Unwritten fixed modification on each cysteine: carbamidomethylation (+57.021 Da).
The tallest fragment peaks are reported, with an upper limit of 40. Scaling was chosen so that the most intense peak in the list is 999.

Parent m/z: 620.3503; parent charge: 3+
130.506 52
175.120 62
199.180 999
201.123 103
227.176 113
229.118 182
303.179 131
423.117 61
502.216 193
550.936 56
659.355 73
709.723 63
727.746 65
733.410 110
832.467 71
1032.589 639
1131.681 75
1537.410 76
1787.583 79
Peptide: IIDLSDAVTVVSEELKK (strong)
Formula: C82H143N19O29
Matched intensity: 74%
Bond coverage: 6 of 16
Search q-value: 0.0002
Protein match: Glycosyltransferase subfamily 4-like N-terminal domain-containing protein (NVIE_021710, A0A060HSK7)
Position in protein: 172-188
Explained peaks:
130.506 52 unknown
175.120 62 unknown
199.180 999 a2+
201.123 103 LS internal
227.176 113 b2+
229.118 182 ID internal
303.179 131 unknown
423.117 61 unknown
502.216 193 unknown
550.936 56 unknown
659.355 73 y12++
709.723 63 unknown
727.746 65 unknown
733.410 110 y6+
832.467 71 y7+
1032.589 639 y9+
1131.681 75 y10+
1537.410 76 unknown
1787.583 79 unknown

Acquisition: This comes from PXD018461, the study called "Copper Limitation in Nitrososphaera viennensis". Species: Nitrososphaera viennensis EN76. Recorded for this sample: strain: EN76; material: cells; treatment: copper limitation (TETA chelator); time: 13 days; extract: TRIzol protein extract. The digest was prepared with trypsin. Spectrometer: Q Exactive Plus. The software merged each recognised isotope cluster into one peak at charge 1.